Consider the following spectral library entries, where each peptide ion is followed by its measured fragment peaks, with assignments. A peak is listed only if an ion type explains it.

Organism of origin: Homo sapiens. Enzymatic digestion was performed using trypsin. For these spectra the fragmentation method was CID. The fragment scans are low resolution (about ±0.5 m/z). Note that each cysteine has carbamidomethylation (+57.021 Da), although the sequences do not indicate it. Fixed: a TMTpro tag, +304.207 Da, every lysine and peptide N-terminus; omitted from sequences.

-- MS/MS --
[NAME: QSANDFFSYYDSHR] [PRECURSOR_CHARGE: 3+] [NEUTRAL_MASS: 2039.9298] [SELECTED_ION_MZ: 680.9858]
927.6 ... 100.00 (y7)
820.6 ... 87.26 (b5)
967.7 ... 61.52 (b6)
928.6 ... 58.50 (y7 13C)
840.5 ... 56.30 (y6)
399.3 ... 54.88 (y3)
433.4 ... 38.38 (b1)
611.6 ... 37.33 (y9^2)
601.6 ... 37.11 (b8^2)
1074.7 ... 34.25 (y8)
841.5 ... 33.84 (y6 13C)
591.6 ... 31.79 (b3)
821.6 ... 30.52 (b5 13C)
538.1 ... 29.20 (y8^2)
514.4 ... 28.44 (y4)
484.4 ... 26.56 (y11^3 or b6^2)
464.6 ... 22.68 (y7^2)
1075.6 ... 21.14 (y8 13C)
Chance of being right: 0.99

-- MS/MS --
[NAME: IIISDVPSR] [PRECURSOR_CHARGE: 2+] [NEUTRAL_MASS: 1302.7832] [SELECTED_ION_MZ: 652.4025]
458.4 ... 100.00 (y4)
846.7 ... 87.11 (b5)
418.4 ... 16.54 (b1)
886.6 ... 14.03 (y8)
847.6 ... 13.79 (b5 13C)
643.6 ... 11.95 (precursor-H2O^2)
945.7 ... 9.22 (b6)
459.3 ... 7.24 (y4 13C)
342.3 ... 6.45 (y3-NH3)
390.4 ... 5.91 (a1)
531.4 ... 5.79 (b2)
773.6 ... 4.56 (y7)
359.3 ... 4.41 (y3)
Chance of being right: 0.98

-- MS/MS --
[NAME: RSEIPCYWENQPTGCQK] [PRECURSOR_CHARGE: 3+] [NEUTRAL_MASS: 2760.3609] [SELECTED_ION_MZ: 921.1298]
884.7 ... 100.00 (b11^2)
994.7 ... 62.89 (y6)
790.7 ... 32.52 (b4)
820.7 ... 31.01 (b10^2)
763.6 ... 18.47 (b9^2)
870.6 ... 18.23 (b5-NH3)
796.7 ... 13.76 (y4)
986.7 ... 12.84 (y13^2)
983.8 ... 12.77 (b13^2)
451.5 ... 12.39 (y1)
497.9 ... 11.30 (y6^2)
677.6 ... 10.94 (b3)
995.8 ... 10.50 (y6 13C)
1092.3 ... 9.38 (b15^2)
897.7 ... 8.59 (y5)
Chance of being right: 0.99

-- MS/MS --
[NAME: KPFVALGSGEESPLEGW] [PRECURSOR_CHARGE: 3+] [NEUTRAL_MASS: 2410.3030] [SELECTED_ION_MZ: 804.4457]
906.3 ... 100.00 (b12^2)
1076.0 ... 62.40 (b15^2)
1011.4 ... 25.98 (b14^2)
601.4 ... 18.88 (y5)
862.5 ... 16.13 (b11^2)
1104.5 ... 15.87 (b16^2)
633.2 ... 15.82 (b6^2)
576.6 ... 12.10 (b5^2)
705.3 ... 11.59 (b8^2)
688.4 ... 8.17 (y6)
602.4 ... 7.39 (y5 13C)
661.5 ... 7.04 (b7^2)
369.4 ... 5.93 (b1^2)
540.9 ... 5.68 (b4^2)
689.4 ... 4.83 (y6 13C)
Chance of being right: 0.99